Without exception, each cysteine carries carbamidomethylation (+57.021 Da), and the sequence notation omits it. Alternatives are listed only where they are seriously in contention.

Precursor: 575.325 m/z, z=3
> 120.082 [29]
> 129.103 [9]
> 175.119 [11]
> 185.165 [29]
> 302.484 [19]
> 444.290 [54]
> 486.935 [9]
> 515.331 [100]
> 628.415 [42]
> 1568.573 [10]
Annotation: {"y1": 175.12, "y4": 444.29, "y5": 515.33, "y6": 628.42, "a2": 185.17}
Assignment: LVDPTGGVEDLIAGVLR
Confidence in the match: 0.90
Mods: none
Chemical formula: C76H130N20O25
Calculated mass: 1722.9516 Da
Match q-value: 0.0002
Residues whose order the peaks leave open: L1-L11, G14-L16

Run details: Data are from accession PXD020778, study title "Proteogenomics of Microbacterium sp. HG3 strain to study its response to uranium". Origin (species): Microbacterium sp. Sample details: strain: HG3. The peptides come from proteins digested with trypsin. Instrument of acquisition: Q Exactive HF.